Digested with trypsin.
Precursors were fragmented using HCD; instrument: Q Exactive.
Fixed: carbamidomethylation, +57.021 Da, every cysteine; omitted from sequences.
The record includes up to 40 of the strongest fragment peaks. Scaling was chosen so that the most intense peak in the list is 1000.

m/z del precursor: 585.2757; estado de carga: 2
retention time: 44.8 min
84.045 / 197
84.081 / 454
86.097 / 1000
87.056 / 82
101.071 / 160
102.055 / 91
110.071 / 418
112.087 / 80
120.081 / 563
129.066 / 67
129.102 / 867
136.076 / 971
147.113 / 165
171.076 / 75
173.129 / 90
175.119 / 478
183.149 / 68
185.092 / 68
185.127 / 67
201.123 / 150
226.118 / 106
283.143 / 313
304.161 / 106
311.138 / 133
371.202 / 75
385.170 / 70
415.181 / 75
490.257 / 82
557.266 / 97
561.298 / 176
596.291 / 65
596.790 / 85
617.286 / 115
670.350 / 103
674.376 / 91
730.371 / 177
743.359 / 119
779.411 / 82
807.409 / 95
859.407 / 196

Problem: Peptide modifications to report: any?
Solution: The answer is no.

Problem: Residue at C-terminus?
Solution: R (arginine).

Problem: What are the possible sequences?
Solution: FYEISPEER
How sure: confident, 98%

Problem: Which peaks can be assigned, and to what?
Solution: 84.045 (imm E-H2O), 86.097 (imm L/I), 102.055 (imm E), 112.087 (imm R-NH3), 120.081 (imm F), 136.076 (imm Y), 173.129 (internal IS-CO), 175.119 (y_1), 185.092 (internal SP), 201.123 (internal IS), 283.143 (a_2), 304.161 (y_2), 311.138 (b_2), 617.286 (y_5), 730.371 (y_6), 859.407 (y_7)

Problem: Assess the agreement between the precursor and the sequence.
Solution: Expected m/z 585.2773; deviation -2.7 ppm.